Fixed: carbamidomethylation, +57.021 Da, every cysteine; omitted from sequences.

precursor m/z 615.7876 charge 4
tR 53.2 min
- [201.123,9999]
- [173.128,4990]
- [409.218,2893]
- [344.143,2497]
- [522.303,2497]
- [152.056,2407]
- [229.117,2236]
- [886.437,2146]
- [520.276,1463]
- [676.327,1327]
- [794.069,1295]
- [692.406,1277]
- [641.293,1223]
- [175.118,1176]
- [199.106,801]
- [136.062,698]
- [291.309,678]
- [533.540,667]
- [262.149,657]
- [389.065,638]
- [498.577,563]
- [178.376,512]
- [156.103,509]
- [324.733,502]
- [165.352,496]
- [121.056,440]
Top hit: SLPELDRDKS[Phospho]DSDTEGLLFSR - 0.35; alternatively SLPELDRDKSDS[Phospho]DTEGLLFSR - 0.35; alternatively SLPELDRDKSDSDT[Phospho]EGLLFSR - 0.15
The doubt is over which residue is modified.
Protein match: Band 4.1-like protein 1 (EPB41L1, Q9H4G0) | Location: 639-659
Peak labels (top candidate): 173.128 = a2, 175.118 = y1, 201.123 = b2, 229.117 = int. LD, 262.149 = y2, 409.218 = y3, 522.303 = y4, 692.406 = y6

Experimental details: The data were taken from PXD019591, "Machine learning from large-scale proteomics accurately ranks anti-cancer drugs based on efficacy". Organism of origin: Homo sapiens. For digestion, trypsin was used. The peptides were measured on Q Exactive Plus.